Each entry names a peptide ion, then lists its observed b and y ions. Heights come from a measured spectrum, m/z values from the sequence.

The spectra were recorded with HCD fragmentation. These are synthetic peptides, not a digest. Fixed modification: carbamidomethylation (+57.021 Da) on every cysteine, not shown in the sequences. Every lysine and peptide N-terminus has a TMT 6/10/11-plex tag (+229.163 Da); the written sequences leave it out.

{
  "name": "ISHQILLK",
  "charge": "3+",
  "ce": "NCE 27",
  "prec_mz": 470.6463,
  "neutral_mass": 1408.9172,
  "peakList": [[284.176, 30, "b3++"], [348.206, 999, "b4++"], [376.276, 190, "y1"], [404.748, 460, "b5++"], [422.297, 10, "y5++"], [430.286, 20, "b2"], [461.290, 190, "b6++"], [489.360, 320, "y2"], [517.832, 20, "b7++"], [567.345, 150, "b3"], [602.444, 270, "y3"], [695.404, 30, "b4"], [715.528, 90, "y4"]]
}

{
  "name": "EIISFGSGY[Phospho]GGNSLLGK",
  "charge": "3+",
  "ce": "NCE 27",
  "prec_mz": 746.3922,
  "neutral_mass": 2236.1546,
  "peakList": [[376.276, 220, "y1"], [433.297, 999, "y2"], [472.297, 50, "b2"], [546.381, 919, "y3"], [585.381, 260, "b3"], [637.821, 40, "y10++"], [659.465, 190, "y4"], [672.413, 120, "b4"], [709.848, 90, "y12++"], [819.481, 140, "b5"], [876.503, 110, "b6"], [963.535, 120, "b7"], [974.583, 60, "y8"], [1020.556, 60, "b8"], [1263.586, 130, "b9"]]
}

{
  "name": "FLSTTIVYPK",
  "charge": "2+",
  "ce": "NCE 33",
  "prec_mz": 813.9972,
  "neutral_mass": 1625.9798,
  "peakList": [[376.276, 130, "y1"], [377.239, 290, "b1"], [473.328, 999, "y2"], [490.323, 210, "b2"], [577.355, 130, "b3"], [636.392, 350, "y3"], [678.402, 90, "b4"], [735.460, 200, "y4"], [779.450, 230, "b5"], [848.544, 90, "y5"], [892.534, 240, "b6"], [949.592, 60, "y6"], [991.603, 330, "b7"], [1050.640, 40, "y7"], [1137.672, 80, "y8"], [1154.666, 170, "b8"], [1250.756, 50, "y9"]]
}

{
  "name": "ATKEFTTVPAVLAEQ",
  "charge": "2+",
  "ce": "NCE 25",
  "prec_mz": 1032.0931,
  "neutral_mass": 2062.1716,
  "peakList": [[147.076, 120, "y1"], [276.119, 100, "y2"], [301.207, 20, "b1"], [347.156, 80, "y3"], [460.240, 150, "y4"], [559.309, 60, "y5"], [619.363, 90, "b7++"], [668.897, 919, "b8++"], [717.424, 60, "b9++"], [727.398, 609, "y7"], [752.942, 410, "b10++"], [759.513, 10, "b3"], [802.477, 999, "b11++"], [826.467, 40, "y8"], [859.019, 929, "b12++"], [888.555, 30, "b4"], [894.537, 649, "b13++"], [959.059, 699, "b14++"], [1035.624, 30, "b5"], [1136.672, 30, "b6"], [1237.719, 60, "b7"], [1336.788, 370, "b8"], [1504.878, 30, "b10"], [1603.946, 40, "b11"], [1717.030, 10, "b12"]]
}

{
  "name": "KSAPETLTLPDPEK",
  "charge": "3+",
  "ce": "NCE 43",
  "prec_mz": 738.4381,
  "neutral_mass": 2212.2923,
  "peakList": [[294.218, 40, "b1++"], [301.689, 130, "y3++"], [337.734, 110, "b2++"], [373.252, 290, "b3++"], [376.276, 470, "y1"], [421.779, 30, "b4++"], [486.300, 589, "b5++"], [505.318, 170, "y2"], [536.824, 559, "b6++"], [587.428, 110, "b1"], [593.366, 140, "b7++"], [602.371, 999, "y3"], [643.890, 50, "b8++"], [674.460, 80, "b2"], [717.398, 40, "y4"], [745.497, 110, "b3"], [814.451, 100, "y5"], [971.593, 50, "b5"], [1072.640, 40, "b6"], [1185.724, 10, "b7"]]
}

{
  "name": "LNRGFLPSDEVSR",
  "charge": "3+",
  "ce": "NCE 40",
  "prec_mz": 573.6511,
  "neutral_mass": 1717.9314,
  "peakList": [[175.119, 859, "y1"], [262.151, 80, "y2"], [307.203, 120, "b3++"], [335.714, 80, "b4++"], [343.254, 120, "b1"], [361.219, 230, "y3"], [395.190, 110, "y7++"], [409.248, 130, "b5++"], [451.733, 20, "y8++"], [457.297, 100, "b2"], [465.790, 160, "b6++"], [490.262, 509, "y4"], [514.316, 40, "b7++"], [557.832, 60, "b8++"], [605.289, 130, "y5"], [613.398, 20, "b3"], [615.346, 999, "b9++"], [670.420, 20, "b4"], [679.867, 430, "b10++"], [688.849, 30, "y12++"], [692.321, 320, "y6"], [772.917, 110, "b12++"], [789.374, 869, "y7"], [817.488, 90, "b5"], [902.458, 70, "y8"], [930.572, 90, "b6"], [1049.526, 60, "y9"], [1106.548, 160, "y10"], [1229.684, 50, "b9"], [1358.727, 30, "b10"]]
}

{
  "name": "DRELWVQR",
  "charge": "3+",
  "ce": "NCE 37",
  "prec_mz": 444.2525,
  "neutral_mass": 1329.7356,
  "peakList": [[175.119, 759, "y1"], [201.627, 20, "y3++"], [251.153, 300, "b2++"], [294.666, 20, "y4++"], [303.178, 300, "y2"], [315.674, 230, "b3++"], [345.197, 220, "b1"], [372.216, 210, "b4++"], [402.246, 709, "y3"], [465.256, 559, "b5++"], [493.780, 300, "y7++"], [501.298, 190, "b2"], [514.790, 220, "b6++"], [578.819, 180, "b7++"], [588.325, 999, "y4"], [630.341, 20, "b3"], [701.409, 260, "y5"], [743.425, 60, "b4"], [830.452, 150, "y6"], [929.504, 140, "b5"], [1028.573, 30, "b6"]]
}